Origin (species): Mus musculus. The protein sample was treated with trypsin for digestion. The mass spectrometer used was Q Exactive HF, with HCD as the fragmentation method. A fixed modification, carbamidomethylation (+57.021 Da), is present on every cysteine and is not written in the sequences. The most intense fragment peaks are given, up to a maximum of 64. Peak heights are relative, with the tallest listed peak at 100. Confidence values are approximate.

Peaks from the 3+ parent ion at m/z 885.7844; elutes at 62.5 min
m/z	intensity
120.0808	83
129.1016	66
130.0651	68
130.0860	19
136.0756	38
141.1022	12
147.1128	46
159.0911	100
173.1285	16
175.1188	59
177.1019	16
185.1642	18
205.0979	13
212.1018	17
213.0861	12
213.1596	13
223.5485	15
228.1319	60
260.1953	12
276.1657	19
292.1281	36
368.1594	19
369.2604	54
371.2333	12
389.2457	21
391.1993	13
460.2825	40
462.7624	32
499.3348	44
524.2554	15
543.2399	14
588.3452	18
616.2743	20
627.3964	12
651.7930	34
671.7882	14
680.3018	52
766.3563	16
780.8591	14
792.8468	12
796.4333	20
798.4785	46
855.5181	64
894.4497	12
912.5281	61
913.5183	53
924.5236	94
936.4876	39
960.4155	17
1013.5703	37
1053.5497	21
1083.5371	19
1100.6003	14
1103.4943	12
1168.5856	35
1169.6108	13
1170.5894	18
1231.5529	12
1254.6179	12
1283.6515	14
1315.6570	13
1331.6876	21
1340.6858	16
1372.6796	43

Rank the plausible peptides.
VLRPPGGGSN(+0.98)FSLGFDEPAEQPVRK
Assignment confidence: strong, 90%

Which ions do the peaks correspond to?
y8 924.5236
imm F 120.0808
y1-H2O 129.1016
b3 369.2604
y1 147.1128
y4 499.3348
y12 1372.6796
b10 936.4876
y10 1168.5856
y8^2 462.7624
y9 1053.5497
y1-NH3 130.0860
b11 1083.5371
b12 1170.5894
a2 185.1642
int PGG 212.1018
b14 1340.6858
b13 1283.6515
y11 1315.6570
b2 213.1596
y5 627.3964